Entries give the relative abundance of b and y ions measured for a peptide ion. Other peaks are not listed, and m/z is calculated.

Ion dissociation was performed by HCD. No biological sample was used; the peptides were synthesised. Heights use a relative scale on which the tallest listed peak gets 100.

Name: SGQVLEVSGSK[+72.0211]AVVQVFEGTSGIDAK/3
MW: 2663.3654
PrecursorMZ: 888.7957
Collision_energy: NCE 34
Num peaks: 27
145.061 10 b2
147.113 18 y1
218.150 29 y2
273.119 70 b3
333.177 33 y3
372.188 44 b4
446.261 5 y4
485.272 28 b5
503.282 29 y5
590.314 35 y6
614.314 29 b6
691.362 15 y7
713.383 34 b7
748.384 76 y8
800.415 9 b8
857.436 6 b9
877.426 44 y9
944.468 9 b10
1024.495 100 y10
1123.563 61 y11
1144.584 7 b11
1215.622 30 b12
1251.622 33 y12
1314.690 16 b13
1350.690 34 y13
1449.758 8 y14
1520.796 10 y15

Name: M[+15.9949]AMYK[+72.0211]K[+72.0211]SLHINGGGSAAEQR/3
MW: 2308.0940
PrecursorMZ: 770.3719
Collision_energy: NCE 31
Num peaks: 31
175.119 61 y1
219.080 74 b2
252.132 6 y4(2+)
303.178 27 y2
350.120 62 b3
457.212 2 b6(2+)
473.720 6 y10(2+)
500.728 9 b7(2+)
503.257 9 y4
513.184 4 b4
557.270 21 b8(2+)
574.294 16 y5
598.792 15 y12(2+)
625.799 10 b9(2+)
698.850 25 y14(2+)
718.348 16 y7
775.369 20 y8
796.384 1 b13(2+)
798.908 24 y15(2+)
832.391 49 y9
868.411 28 b15(2+)
898.966 100 y16(2+)
913.416 16 b6
939.448 14 b17(2+)
946.434 50 y10
980.498 87 y17(2+)
1000.448 3 b7
1046.018 24 y18(2+)
1059.518 31 y11
1081.537 24 y19(2+)
1196.577 14 y12

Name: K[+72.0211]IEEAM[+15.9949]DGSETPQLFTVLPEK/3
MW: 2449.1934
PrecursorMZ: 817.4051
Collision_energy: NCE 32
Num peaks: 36
147.113 18 y1
187.108 8 y3(2+)
276.155 6 y2
314.207 22 b2
373.208 100 y3
395.686 10 b6(2+)
417.242 6 y7(2+)
443.250 11 b3
453.200 20 b7(2+)
473.784 2 y8(2+)
481.710 6 b8(2+)
486.292 32 y4
537.813 2 y9(2+)
572.293 16 b4
585.361 7 y5
586.340 20 y10(2+)
636.864 8 y11(2+)
640.272 5 b11(2+)
643.330 15 b5
686.408 28 y6
688.798 2 b12(2+)
752.827 3 b13(2+)
790.365 12 b6
809.369 3 b14(2+)
833.477 23 y7
939.961 1 y17(2+)
946.561 18 y8
962.414 9 b8
1049.446 2 b9
1074.619 3 y9
1125.546 1 y20(2+)
1171.672 42 y10
1178.488 5 b10
1272.720 5 y11
1279.536 13 b11
1488.794 1 y13

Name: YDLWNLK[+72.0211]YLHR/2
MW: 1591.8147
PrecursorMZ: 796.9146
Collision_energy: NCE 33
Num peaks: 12
175.119 84 y1
279.098 60 b2
312.178 27 y2
392.182 14 b3
425.262 25 y3
588.325 34 y4
601.327 8 y8(2+)
657.870 8 y9(2+)
788.441 52 y5
901.525 43 y6
1015.568 100 y7
1201.648 44 y8

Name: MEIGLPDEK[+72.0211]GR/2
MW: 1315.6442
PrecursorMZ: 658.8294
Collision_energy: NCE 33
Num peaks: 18
175.119 19 y1
232.140 2 y2
261.090 36 b2
374.174 4 b3
387.193 12 y6(2+)
431.196 13 b4
432.257 5 y3
443.735 1 y7(2+)
528.788 1 y9(2+)
544.280 1 b5
561.299 15 y4
676.326 4 y5
756.360 3 b7
773.379 100 y6
886.463 9 y7
943.484 40 y8
1056.568 17 y9
1185.611 2 y10

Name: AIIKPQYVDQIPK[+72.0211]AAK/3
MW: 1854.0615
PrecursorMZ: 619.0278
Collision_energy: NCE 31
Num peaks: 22
147.113 91 y1
185.128 16 b2
218.150 13 y2
293.682 7 y5(2+)
298.213 1 b3
326.213 4 b6(2+)
350.224 17 y6(2+)
426.307 1 b4
457.279 2 b8(2+)
521.301 14 y9(2+)
586.356 100 y5
651.419 7 b6
666.862 7 y11(2+)
699.440 11 y6
715.388 18 y12(2+)
779.435 11 y13(2+)
814.482 19 b7
827.499 12 y7
942.525 9 y8
1041.594 7 y9
1156.636 7 b10
1269.720 1 b11

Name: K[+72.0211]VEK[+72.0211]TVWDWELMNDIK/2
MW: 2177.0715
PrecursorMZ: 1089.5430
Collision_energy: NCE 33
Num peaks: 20
147.113 26 y1
260.197 40 y2
300.192 93 b2
375.224 20 y3
429.234 100 b3
489.267 51 y4
620.307 63 y5
629.350 26 b4
730.398 15 b5
733.391 59 y6
829.467 5 b6
862.434 31 y7
1048.513 52 y8
1130.573 5 b8
1163.540 46 y9
1349.620 79 y10
1448.688 32 y11
1549.736 28 y12
1749.852 8 y13
1878.894 11 y14

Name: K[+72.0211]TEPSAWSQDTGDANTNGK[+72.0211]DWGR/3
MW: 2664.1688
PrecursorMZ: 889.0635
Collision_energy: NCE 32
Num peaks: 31
175.119 53 y1
232.140 89 y2
302.171 37 b2
308.153 2 b5(2+)
418.220 100 y3
431.214 96 b3
452.717 7 y7(2+)
480.227 4 b8(2+)
503.241 10 y8(2+)
533.247 48 y4
560.263 2 y9(2+)
601.770 7 b10(2+)
615.298 19 b5
686.336 47 b6
733.363 9 y5
790.384 53 y6
872.415 65 b7
904.427 70 y7
959.447 10 b8
1005.475 82 y8
1087.505 1 b9
1119.518 47 y9
1190.555 50 y10
1202.532 6 b10
1217.525 15 b21(2+)
1305.582 18 y11
1362.603 28 y12
1463.651 13 y13
1475.629 5 b13
1578.678 5 y14
1793.769 5 y16

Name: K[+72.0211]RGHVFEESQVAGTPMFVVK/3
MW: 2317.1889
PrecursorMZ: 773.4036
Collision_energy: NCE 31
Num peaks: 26
147.113 21 y1
173.128 7 y3(2+)
276.156 9 b4(2+)
345.250 15 y3
399.224 23 b6(2+)
463.746 10 b7(2+)
492.318 7 y4
528.267 39 b8(2+)
551.305 56 b4
571.783 69 b9(2+)
632.342 37 y12(2+)
635.812 56 b10(2+)
650.373 42 b5
685.347 17 b11(2+)
720.411 23 y6
821.459 5 y7
848.426 29 b15(2+)
878.480 46 y8
926.484 11 b7
949.518 100 y9
1055.527 30 b8
1059.544 8 y19(2+)
1142.559 14 b9
1176.645 4 y11
1521.762 7 y14
1598.792 13 b14